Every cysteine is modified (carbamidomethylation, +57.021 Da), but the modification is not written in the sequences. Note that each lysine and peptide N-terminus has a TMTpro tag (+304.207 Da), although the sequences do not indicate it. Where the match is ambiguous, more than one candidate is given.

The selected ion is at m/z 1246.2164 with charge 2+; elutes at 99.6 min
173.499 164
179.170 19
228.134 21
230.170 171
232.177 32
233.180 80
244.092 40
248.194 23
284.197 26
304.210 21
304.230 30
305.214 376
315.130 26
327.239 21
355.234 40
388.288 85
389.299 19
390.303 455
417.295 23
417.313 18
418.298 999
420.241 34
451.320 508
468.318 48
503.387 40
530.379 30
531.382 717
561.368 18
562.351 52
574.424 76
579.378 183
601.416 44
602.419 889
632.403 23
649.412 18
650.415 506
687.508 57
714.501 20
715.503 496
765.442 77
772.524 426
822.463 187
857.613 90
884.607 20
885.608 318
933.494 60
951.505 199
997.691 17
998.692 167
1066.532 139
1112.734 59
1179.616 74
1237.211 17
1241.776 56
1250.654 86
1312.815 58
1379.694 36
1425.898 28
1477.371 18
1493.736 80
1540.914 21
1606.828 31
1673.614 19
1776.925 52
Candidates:
- ILAIGLINEALDEGDAQK, very strong
Calculated monoisotopic mass: 2490.4190 Da | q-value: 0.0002 | Residues whose order the peaks leave open: none
Peak assignments:
m/z 228.134: internal IN
m/z 244.092: internal NE
m/z 284.197: internal IGL
m/z 305.214: whole tag
m/z 315.130: internal NEA
m/z 355.234: internal LAIG
m/z 390.303: a1
m/z 418.298: b1
m/z 451.320: y1
m/z 503.387: a2
m/z 531.382: b2
m/z 561.368: y2-H2O
m/z 562.351: y2-NH3
m/z 574.424: a3
m/z 579.378: y2
m/z 602.419: b3
m/z 632.403: y3-H2O
m/z 650.415: y3
m/z 687.508: a4
m/z 715.503: b4
m/z 765.442: y4
m/z 772.524: b5
m/z 822.463: y5
m/z 857.613: a6
m/z 885.608: b6
m/z 933.494: y6-H2O
m/z 951.505: y6
m/z 998.692: b7
m/z 1066.532: y7
m/z 1112.734: b8
m/z 1179.616: y8
m/z 1237.211: precursor-H2O²⁺
m/z 1241.776: b9
m/z 1250.654: y9
m/z 1312.815: b10
m/z 1379.694: y10
m/z 1425.898: b11
m/z 1493.736: y11
m/z 1540.914: b12
m/z 1606.828: y12
m/z 1776.925: y14

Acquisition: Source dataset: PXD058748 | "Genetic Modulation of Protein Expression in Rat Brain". The sample analysed here came from Rattus norvegicus. Recorded for this sample: material: whole brain. Protease: trypsin. The spectra come from Orbitrap Fusion, and fragmentation was by HCD.